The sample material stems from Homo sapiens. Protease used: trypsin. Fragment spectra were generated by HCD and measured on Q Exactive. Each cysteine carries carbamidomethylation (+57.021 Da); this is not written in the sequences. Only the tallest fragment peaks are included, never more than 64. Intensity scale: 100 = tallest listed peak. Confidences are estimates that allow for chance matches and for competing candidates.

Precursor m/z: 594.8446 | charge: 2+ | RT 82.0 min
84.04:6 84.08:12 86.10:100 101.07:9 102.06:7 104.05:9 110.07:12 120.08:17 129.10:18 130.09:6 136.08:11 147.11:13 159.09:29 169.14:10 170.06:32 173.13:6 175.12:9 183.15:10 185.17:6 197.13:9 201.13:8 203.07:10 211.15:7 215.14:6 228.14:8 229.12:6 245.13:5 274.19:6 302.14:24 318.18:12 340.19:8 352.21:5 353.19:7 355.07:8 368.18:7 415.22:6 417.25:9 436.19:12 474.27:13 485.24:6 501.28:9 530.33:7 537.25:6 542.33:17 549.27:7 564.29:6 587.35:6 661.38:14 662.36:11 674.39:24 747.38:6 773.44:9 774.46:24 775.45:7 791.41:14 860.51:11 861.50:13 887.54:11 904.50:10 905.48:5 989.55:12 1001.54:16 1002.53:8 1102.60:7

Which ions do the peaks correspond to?
84.08 imm K-NH3 | 86.10 imm L/I | 104.05 imm M | 129.10 y1-H2O | 130.09 y1-NH3 | 147.11 y1 | 203.07 b2 | 302.14 b3 | 318.18 y3 | 415.22 b4 | 417.25 y4 | 530.33 y5 | 542.33 y10-H2O 2+ | 661.38 y6 | 774.46 y7 | 887.54 y8

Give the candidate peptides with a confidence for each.
SDVIIMLVGNK (confident)

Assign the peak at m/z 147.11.
At m/z 147.11: y1, corresponding to the last residue (K), charge 1+.

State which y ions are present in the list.
y1, y3, y4, y5, y6, y7 and y8.

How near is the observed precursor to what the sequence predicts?
With a calculated m/z of 594.8365, the error comes to +13.7 ppm.

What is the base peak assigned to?
The ion imm L/I accounts for m/z 86.10: the immonium ion of leucine or isoleucine.